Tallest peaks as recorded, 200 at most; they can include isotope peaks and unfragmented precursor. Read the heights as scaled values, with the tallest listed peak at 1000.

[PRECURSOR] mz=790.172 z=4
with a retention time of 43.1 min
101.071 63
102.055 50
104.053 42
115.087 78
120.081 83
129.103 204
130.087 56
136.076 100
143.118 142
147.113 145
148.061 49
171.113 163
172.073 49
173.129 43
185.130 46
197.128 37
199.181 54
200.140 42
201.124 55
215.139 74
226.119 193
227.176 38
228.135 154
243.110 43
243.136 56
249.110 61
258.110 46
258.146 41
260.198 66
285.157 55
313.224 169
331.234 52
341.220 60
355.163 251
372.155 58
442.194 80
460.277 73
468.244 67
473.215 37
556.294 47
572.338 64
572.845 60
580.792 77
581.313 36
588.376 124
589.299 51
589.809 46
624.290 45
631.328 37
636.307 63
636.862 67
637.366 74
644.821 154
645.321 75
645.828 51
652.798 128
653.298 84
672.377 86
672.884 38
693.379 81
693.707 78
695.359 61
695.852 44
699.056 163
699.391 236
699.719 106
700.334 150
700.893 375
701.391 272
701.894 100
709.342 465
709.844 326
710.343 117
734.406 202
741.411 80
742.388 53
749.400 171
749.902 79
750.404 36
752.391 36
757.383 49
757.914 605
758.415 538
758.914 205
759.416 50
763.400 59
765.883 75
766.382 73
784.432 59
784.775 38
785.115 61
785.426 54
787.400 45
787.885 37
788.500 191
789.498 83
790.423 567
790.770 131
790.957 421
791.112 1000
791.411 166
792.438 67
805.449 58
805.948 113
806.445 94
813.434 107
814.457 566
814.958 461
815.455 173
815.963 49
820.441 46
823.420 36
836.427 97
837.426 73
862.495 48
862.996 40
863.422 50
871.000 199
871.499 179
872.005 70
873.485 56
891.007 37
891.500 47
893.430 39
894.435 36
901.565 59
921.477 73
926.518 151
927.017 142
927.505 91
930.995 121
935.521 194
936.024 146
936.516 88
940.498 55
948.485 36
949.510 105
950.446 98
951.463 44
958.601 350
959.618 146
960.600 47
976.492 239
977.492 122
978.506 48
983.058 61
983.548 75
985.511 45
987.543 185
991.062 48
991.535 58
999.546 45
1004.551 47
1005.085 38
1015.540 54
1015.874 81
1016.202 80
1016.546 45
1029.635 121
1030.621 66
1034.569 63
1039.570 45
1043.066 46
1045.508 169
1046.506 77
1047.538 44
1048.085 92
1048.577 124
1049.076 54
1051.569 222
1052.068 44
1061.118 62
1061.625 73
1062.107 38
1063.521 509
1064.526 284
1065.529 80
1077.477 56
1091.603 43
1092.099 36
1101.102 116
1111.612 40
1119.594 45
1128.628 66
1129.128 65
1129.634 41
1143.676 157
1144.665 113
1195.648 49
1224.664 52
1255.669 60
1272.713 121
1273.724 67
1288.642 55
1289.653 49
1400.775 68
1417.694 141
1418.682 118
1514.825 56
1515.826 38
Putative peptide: LGGIYTHAYSPQEILNGAENAGLSIKEALK, 0.99
Molecular formula: C141H225N37O45 | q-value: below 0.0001 | From protein: 5-amino-6-(D-ribitylamino)uracil--L-tyrosine 4-hydroxyphenyl transferase 2 (cofH2, Q6M160) | Protein positions: 129-158 | Residues whose order the peaks leave open: Y5-H7, S24-I25
Peak identities: 147.113: y1, 260.198: y2, 331.234: y3, 460.277: y4, 588.376: y5, 788.500: y7, 901.565: y8, 958.601: y9, 1029.635: y10, 1143.676: y11, 572.338: y11(2+), 1272.713: y12, 636.862: y12(2+), 672.377: y13(2+), 1400.775: y14, 700.893: y14(2+), 1514.825: y15, 757.914: y15(2+), 814.457: y16(2+), 871.000: y17(2+), 935.521: y18(2+), 999.546: y19(2+), 1048.085: y20(2+), 699.056: y20(3+), 1091.603: y21(2+), 1015.540: y29(3+), 171.113: b2, 228.135: b3, 341.220: b4, 742.388: b7, 813.434: b8, 976.492: b9, 1063.521: b10, 580.792: b11(2+), 1288.642: b12, 644.821: b12(2+), 1417.694: b13, 709.342: b13(2+), 765.883: b14(2+), 129.103: y1-18, 130.087: y1-17, 313.224: y3-18, 749.400: y15-17(2+), 805.449: y16-18(2+), 805.948: y16-17(2+), 862.495: y17-17(2+), 926.518: y18-18(2+), 1039.570: y20-17(2+), 1045.508: b10-18, 636.307: b12-17(2+), 700.334: b13-18(2+), 757.383: b14-17(2+), 143.118: a2, 200.140: a3, 172.073: internal NG, 173.129: internal LS-28, 185.130: internal AL, 199.181: internal IL-28, 201.124: internal LS, 215.139: internal EI-28, 226.119: internal PQ, 227.176: internal IL, 243.110: internal NGA, 243.136: internal EI, 258.110: internal QE, 258.146: internal KE, 285.157: internal LNG, 355.163: internal PQE, 372.155: internal NGAE, 442.194: internal SPQE, 468.244: internal PQEI, 473.215: internal YTHA, 101.071: imm. Q, 102.055: imm. E, 136.076: imm. Y, 572.845: y11(2+) M+1, 637.366: y12(2+) M+1, 645.321: b12(2+) M+1, 645.828: b12(2+) M+2, 672.884: y13(2+) M+1, 699.391: y20(3+) M+1, 699.719: y20(3+) M+2, 701.391: y14(2+) M+1, 701.894: y14(2+) M+2, 709.844: b13(2+) M+1, 710.343: b13(2+) M+2, 749.902: y15-17(2+) M+1, 750.404: y15-17(2+) M+2, 758.415: y15(2+) M+1, 758.914: y15(2+) M+2, 759.416: y15(2+) M+3, 766.382: b14(2+) M+1, 789.498: y7 M+1, 806.445: y16-17(2+) M+1, 814.958: y16(2+) M+1, 815.455: y16(2+) M+2, 815.963: y16(2+) M+3, 862.996: y17-17(2+) M+1, 871.499: y17(2+) M+1, 872.005: y17(2+) M+2, 927.017: y18-18(2+) M+1, 936.024: y18(2+) M+1, 977.492: b9 M+1, 1015.874: y29(3+) M+1, 1016.202: y29(3+) M+2, 1046.506: b10-18 M+1, 1064.526: b10 M+1, 1065.529: b10 M+2, 1092.099: y21(2+) M+1, 1273.724: y12 M+1, 1289.653: b12 M+1, 1515.826: y15 M+1
Another precursor seems to contribute: GIVQLDEARELIIEGFKEGVR (3+, m/z 791.11): 792.438: y7, 921.477: y8, 1034.569: y9, 1224.664: b11

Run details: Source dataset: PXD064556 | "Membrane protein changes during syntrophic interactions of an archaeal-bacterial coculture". Species listed for the study: Nitratidesulfovibrio vulgaris str. Hildenborough and Methanococcus maripaludis S2. The sample: treatment: monoculture; material: whole cells; medium: CCMA medium, anaerobic, 37 °C; time: stationary phase. The protein sample was treated with trypsin for digestion. Spectra were acquired by HCD fragmentation; the instrument was Orbitrap Exploris 480.